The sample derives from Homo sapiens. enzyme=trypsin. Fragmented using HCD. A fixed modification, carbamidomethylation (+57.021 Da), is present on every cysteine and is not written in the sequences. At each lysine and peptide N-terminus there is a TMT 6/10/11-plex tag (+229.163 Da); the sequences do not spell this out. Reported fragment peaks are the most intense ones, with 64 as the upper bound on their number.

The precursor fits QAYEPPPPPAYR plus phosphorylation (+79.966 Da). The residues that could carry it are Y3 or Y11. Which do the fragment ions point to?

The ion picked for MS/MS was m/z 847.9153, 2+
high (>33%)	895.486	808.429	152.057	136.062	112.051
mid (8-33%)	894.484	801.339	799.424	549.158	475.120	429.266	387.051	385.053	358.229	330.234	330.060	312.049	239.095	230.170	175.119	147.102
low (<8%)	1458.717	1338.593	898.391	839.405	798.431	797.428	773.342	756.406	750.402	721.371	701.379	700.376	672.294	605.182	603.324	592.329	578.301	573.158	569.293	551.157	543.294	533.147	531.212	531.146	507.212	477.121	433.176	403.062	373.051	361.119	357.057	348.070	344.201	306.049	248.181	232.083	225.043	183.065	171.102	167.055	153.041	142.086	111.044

The assignment to Y3 agrees with b4 at 801.339, y8 at 894.484 and b5 at 898.391, while the assignment to Y11 does not. Localized to Y3: QAY(ph)EPPPPPAYR.

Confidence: near certain
Explained peaks:
y1: 175.119
tag ion: 230.170
a1: 330.234
b1: 358.229
b2: 429.266
y5: 603.324
b3: 672.294
y6: 700.376
a4: 773.342
y7: 797.428
b4: 801.339
precursor-NH3²⁺: 839.405
y8: 894.484
b5: 898.391